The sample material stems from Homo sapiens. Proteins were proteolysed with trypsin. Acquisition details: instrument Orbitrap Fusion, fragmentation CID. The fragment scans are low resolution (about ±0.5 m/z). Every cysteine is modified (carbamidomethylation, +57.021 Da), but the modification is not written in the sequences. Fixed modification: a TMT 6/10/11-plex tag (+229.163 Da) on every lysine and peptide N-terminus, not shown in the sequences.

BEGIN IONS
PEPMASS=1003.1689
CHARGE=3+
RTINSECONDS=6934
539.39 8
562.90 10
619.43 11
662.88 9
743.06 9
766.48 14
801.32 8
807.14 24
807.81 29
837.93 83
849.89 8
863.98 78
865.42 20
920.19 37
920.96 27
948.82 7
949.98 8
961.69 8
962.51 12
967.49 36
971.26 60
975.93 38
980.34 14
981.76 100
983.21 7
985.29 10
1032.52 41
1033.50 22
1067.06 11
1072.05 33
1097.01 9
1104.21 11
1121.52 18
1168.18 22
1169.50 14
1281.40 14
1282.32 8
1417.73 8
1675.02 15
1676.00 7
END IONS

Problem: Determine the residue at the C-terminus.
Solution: Arginine (R).

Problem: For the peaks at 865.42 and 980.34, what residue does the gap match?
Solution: Measured gap 114.92 versus residue mass 115.03: a match to aspartate (D).

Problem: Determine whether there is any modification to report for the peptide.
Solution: Yes, namely oxidation on M18.

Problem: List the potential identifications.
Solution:
* YKYPNISCELLTSDVSQM(ox)NDR: 99%

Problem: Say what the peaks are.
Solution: 562.90: b5++, 619.43: b6++, 662.88: b7++, 743.06: b8++, 807.81: b9++, 863.98: b10++, 865.42: y7+, 920.19: b11++, 971.26: b12++, 980.34: y8+, 1072.05: b14++, 1121.52: b15++, 1168.18: y10+, 1281.40: y11+, 1282.32: y11+ iso1

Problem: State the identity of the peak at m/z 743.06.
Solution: The ion b8++ accounts for m/z 743.06: the first 8 residues (YKYPNISC), charge 2+.

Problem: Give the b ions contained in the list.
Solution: b5, b6, b7, b8, b9, b10, b11, b12, b14 and b15.

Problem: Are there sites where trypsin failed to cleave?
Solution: Yes, 1: after K2.